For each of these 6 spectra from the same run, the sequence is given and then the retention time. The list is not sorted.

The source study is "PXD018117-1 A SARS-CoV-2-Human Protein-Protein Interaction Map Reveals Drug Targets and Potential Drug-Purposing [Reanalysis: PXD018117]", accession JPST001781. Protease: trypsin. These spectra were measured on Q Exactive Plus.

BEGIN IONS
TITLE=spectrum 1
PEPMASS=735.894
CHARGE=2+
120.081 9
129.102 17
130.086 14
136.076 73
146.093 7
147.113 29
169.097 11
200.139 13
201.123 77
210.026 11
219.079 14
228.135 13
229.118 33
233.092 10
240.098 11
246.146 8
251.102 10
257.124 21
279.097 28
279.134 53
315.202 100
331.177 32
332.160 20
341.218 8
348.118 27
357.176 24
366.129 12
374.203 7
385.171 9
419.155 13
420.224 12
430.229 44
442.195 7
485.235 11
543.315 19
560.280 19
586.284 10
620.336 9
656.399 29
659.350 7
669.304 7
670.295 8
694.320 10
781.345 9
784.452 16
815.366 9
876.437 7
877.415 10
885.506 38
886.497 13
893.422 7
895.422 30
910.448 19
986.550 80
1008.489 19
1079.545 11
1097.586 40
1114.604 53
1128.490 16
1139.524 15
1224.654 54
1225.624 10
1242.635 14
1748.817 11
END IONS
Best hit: DLQQTTQLLDPAK 99%
Fragment assignments: 147.113 -> y1 | 315.202 -> y3 | 430.229 -> y4 | 543.315 -> y5 | 656.399 -> y6 | 784.452 -> y7 | 885.506 -> y8 | 986.550 -> y9 | 1114.604 -> y10 | 229.118 -> b2 | 357.176 -> b3 | 485.235 -> b4 | 586.284 -> b5 | 129.102 -> y1-H2O | 130.086 -> y1-NH3 | 200.139 -> y2-H2O | 1097.586 -> y10-NH3 | 1224.654 -> y11-H2O | 201.123 -> a2 | 169.097 -> int. PA | 257.124 -> int. QQ
Elution time: 38.1 minutes

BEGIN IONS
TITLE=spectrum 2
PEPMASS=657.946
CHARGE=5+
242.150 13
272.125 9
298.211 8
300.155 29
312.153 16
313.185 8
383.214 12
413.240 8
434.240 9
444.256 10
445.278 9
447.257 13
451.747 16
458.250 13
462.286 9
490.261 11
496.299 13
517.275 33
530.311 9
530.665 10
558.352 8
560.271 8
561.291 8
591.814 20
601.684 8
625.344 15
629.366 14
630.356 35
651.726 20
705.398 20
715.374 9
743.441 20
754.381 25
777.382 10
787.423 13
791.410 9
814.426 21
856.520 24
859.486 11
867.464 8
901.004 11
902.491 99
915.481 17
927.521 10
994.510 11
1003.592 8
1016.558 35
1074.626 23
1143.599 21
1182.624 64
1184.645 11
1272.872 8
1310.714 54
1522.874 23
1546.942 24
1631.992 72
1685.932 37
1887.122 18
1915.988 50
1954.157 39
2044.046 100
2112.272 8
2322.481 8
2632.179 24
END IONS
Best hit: DTLTDKIAGLDVGADDYLVKPFALEELHAR 99%
Fragment assignments: 383.214 -> y3 | 496.299 -> y4 | 625.344 -> y5 | 754.381 -> y6 | 867.464 -> y7 | 434.240 -> y7 2+ | 1182.624 -> y10 | 591.814 -> y10 2+ | 1310.714 -> y11 | 705.398 -> y12 2+ | 1522.874 -> y13 | 1685.932 -> y14 | 1915.988 -> y16 | 2044.046 -> y18 | 787.423 -> b7 | 915.481 -> b9 | 458.250 -> b9 2+ | 1143.599 -> b11 | 312.153 -> b3-H2O | 242.150 -> int. IAG | 272.125 -> int. DVG
Elution time: 54.9 minutes

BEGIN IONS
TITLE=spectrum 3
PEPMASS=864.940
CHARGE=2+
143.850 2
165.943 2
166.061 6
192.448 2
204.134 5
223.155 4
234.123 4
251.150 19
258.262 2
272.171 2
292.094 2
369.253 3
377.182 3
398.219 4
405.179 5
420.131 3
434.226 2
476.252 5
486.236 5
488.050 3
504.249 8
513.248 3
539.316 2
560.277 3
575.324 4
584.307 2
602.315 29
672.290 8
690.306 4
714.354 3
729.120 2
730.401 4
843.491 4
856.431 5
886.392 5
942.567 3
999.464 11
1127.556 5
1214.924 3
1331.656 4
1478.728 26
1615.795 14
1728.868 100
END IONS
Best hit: LHFDNC(cam)VLKPATEGK 99%
Fragment assignments: 204.134 -> y2 | 434.226 -> y4 | 602.315 -> y6 | 730.401 -> y7 | 843.491 -> y8 | 942.567 -> y9 | 1331.656 -> y12 | 1478.728 -> y13 | 1615.795 -> y14 | 251.150 -> b2 | 398.219 -> b3 | 513.248 -> b4 | 886.392 -> b7 | 999.464 -> b8 | 1127.556 -> b9 | 584.307 -> y6-H2O | 223.155 -> a2 | 856.431 -> precursor-NH3 2+ | 1728.868 -> precursor
Elution time: 26.9 minutes

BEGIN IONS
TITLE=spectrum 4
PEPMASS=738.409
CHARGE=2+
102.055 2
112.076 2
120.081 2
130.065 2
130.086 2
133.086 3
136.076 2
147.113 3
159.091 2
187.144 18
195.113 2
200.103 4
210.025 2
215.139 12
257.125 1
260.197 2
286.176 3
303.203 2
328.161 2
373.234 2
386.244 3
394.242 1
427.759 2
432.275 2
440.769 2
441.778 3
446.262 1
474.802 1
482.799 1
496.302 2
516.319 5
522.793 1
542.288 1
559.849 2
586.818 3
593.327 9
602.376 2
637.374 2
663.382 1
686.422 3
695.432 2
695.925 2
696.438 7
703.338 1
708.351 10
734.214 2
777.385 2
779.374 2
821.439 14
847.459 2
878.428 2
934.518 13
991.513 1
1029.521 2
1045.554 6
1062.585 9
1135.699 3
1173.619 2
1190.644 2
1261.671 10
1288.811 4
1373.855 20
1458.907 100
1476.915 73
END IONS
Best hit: TLAQQLIDFGEIK 99%
Fragment assignments: 147.113 -> y1 | 260.197 -> y2 | 446.262 -> y4 | 593.327 -> y5 | 708.351 -> y6 | 821.439 -> y7 | 934.518 -> y8 | 1062.585 -> y9 | 1190.644 -> y10 | 1261.671 -> y11 | 215.139 -> b2 | 286.176 -> b3 | 542.288 -> b5 | 130.086 -> y1-NH3 | 1045.554 -> y9-NH3 | 522.793 -> y9-H2O 2+ | 1173.619 -> y10-NH3 | 586.818 -> y10-H2O 2+ | 637.374 -> b6-H2O | 187.144 -> a2 | 328.161 -> int. AQQ | 102.055 -> imm E | 120.081 -> imm F
Elution time: 53.1 minutes

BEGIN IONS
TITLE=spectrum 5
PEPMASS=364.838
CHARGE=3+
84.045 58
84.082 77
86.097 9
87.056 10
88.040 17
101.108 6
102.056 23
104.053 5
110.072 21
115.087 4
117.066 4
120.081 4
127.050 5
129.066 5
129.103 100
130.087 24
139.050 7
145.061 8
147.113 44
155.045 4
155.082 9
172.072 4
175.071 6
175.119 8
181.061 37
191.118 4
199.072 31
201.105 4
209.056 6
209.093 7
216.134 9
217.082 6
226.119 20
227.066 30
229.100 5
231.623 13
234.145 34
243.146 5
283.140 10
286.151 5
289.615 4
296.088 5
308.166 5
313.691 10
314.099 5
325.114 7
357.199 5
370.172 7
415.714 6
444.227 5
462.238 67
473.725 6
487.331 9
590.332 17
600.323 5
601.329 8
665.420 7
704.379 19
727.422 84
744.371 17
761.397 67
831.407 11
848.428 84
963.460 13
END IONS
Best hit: EDSGNKPMSK 99%
Fragment assignments: 147.113 -> y1 | 234.145 -> y2 | 462.238 -> y4 | 231.623 -> y4 2+ | 590.332 -> y5 | 704.379 -> y6 | 761.397 -> y7 | 848.428 -> y8 | 963.460 -> y9 | 129.103 -> y1-H2O | 130.087 -> y1-NH3 | 216.134 -> y2-H2O | 444.227 -> y4-H2O | 744.371 -> y7-NH3 | 831.407 -> y8-NH3 | 415.714 -> y8-H2O 2+ | 227.066 -> b2-H2O | 314.099 -> b3-H2O | 102.056 -> a1 | 217.082 -> a2 | 117.066 -> int. SG-CO | 127.050 -> int. SG-H2O | 145.061 -> int. SG | 172.072 -> int. GN | 201.105 -> int. PM-CO | 229.100 -> int. PM | 243.146 -> int. NK | 84.045 -> imm E-H2O | 84.082 -> imm K-NH3 | 87.056 -> imm N | 88.040 -> imm D | 101.108 -> imm K | 104.053 -> imm M
Elution time: 8.8 minutes

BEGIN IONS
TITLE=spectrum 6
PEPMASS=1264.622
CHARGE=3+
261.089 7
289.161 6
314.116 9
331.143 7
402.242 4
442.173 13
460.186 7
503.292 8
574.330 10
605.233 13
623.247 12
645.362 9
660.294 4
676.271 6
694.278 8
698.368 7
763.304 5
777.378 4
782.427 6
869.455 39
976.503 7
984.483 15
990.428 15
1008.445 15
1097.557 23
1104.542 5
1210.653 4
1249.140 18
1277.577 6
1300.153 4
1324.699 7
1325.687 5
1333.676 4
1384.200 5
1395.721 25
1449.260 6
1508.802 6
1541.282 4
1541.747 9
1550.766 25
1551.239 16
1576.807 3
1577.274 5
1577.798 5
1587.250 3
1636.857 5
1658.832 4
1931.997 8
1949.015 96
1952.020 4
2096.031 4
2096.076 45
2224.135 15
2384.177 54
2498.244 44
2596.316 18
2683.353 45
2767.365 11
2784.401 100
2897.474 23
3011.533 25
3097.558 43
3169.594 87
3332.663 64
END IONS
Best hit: EMAQYASNITSVLC(cam)QFPSQQIANILDSHAATLNR 99%
Fragment assignments: 289.161 -> y2 | 402.242 -> y3 | 503.292 -> y4 | 574.330 -> y5 | 645.362 -> y6 | 782.427 -> y7 | 869.455 -> y8 | 984.483 -> y9 | 1097.557 -> y10 | 1210.653 -> y11 | 1324.699 -> y12 | 1395.721 -> y13 | 698.368 -> y13 2+ | 1508.802 -> y14 | 1636.857 -> y15 | 1949.015 -> y18 | 2096.076 -> y19 | 2224.135 -> y20 | 2384.177 -> y21 | 1249.140 -> y22 2+ | 2596.316 -> y23 | 2683.353 -> y24 | 2784.401 -> y25 | 2897.474 -> y26 | 1449.260 -> y26 2+ | 3011.533 -> y27 | 3169.594 -> y29 | 3332.663 -> y30 | 261.089 -> b2 | 460.186 -> b4 | 623.247 -> b5 | 694.278 -> b6 | 1008.445 -> b9 | 1931.997 -> y18-NH3 | 1333.676 -> y24-NH3 2+ | 2767.365 -> y25-NH3 | 1384.200 -> y25-NH3 2+ | 1541.282 -> y28-NH3 2+ | 1576.807 -> y29-NH3 2+ | 314.116 -> b3-H2O | 442.173 -> b4-H2O | 605.233 -> b5-H2O | 676.271 -> b6-H2O | 763.304 -> b7-H2O | 990.428 -> b9-H2O | 1277.577 -> b12-H2O | 331.143 -> int. MAQ
Elution time: 60.5 minutes